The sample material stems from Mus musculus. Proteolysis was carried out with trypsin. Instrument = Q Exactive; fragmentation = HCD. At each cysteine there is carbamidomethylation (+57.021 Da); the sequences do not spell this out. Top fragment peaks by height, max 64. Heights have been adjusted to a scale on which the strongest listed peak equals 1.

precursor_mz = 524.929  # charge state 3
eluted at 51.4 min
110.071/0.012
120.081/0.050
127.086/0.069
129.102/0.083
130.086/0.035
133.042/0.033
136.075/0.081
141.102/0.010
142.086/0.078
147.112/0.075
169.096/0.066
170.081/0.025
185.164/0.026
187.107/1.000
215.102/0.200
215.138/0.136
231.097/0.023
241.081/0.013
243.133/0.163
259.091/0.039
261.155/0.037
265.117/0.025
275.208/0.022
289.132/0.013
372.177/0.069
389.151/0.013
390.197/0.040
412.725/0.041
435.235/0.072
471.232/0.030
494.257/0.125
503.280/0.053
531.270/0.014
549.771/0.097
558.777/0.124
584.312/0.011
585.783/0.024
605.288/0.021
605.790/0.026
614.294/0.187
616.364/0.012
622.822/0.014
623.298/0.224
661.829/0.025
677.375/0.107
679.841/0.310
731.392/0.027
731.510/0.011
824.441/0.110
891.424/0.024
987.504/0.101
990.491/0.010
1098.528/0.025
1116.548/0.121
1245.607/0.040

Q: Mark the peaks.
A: y1 = 147.11 | y2 = 275.21 | y3 = 435.24 | y4 = 677.38 | y5 = 824.44 | y5++ = 412.73 | y6 = 987.50 | y6++ = 494.26 | y7 = 1116.55 | y7++ = 558.78 | y8++ = 623.30 | y9++ = 679.84 | b2 = 215.10 | y1-H2O = 129.10 | y1-NH3 = 130.09 | y7-H2O = 1098.53 | y7-H2O++ = 549.77 | y8-H2O++ = 614.29 | a2 = 187.11 | internal-IE-CO = 215.14 | internal-EE-CO = 231.10 | internal-EE-H2O = 241.08 | internal-IE = 243.13 | internal-EE = 259.09 | internal-CK = 289.13 | internal-IEE = 372.18 | internal-K[+114.0429]CK = 531.27 | Imm-F = 120.08 | Imm-C(cam) = 133.04 | Imm-Y = 136.08

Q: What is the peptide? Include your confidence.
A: DVIEEYFK[+114.0429]CKK
Conf.: almost certain

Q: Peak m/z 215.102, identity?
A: Peak at m/z 215.102, assigned b2: the first 2 residues (DV), charge 1+.

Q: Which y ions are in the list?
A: y1, y2, y3, y4, y5, y6, y7, y8 and y9.

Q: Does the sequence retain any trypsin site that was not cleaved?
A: 1, on the C-terminal side of K10.